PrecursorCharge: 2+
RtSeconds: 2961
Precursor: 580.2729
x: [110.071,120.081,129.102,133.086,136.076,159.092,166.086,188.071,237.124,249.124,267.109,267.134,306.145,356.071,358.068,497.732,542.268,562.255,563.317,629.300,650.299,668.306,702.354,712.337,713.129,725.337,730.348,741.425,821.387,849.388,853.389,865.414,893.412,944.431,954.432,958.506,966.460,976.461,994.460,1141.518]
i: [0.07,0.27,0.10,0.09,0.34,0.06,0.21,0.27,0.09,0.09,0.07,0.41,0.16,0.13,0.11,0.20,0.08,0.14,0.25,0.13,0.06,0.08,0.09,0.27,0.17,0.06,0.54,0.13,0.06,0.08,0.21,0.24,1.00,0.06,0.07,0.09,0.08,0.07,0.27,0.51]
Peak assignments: 166.086: y1, 267.134: y2, 542.268: b4, 629.300: b5, 730.348: b6, 893.412: b7, 994.460: b8, 497.732: b8^2, 249.124: y2-H2O, 306.145: b5-H2O^2, 712.337: b6-H2O, 702.354: a6, 865.414: a7, 966.460: a8, 120.081: imm. F, 136.076: imm. Y
Assignment: REQQSTYTF
Chance of being right: 0.99
Modified residues: none; Theoretical neutral mass: 1158.5306 Da; Intensity explained: 59%; Backbone bonds with an ion: 5 of 8; From protein: Protocadherin-1 (PCDH1, Q08174); Location: 675-683; Organism: Homo sapiens; Observed mass: 1158.531 Da; Order not fixed by the main ion series: R1-Q4

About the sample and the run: The material is from Homo sapiens. The sample: material: primary tumor tissue (colon); clinical group: colorectal adenocarcinoma; extract: HLA class I peptides (W6/32 immunoprecipitation). Note that the peptides were measured with no protease digestion. Run on Orbitrap Ascend.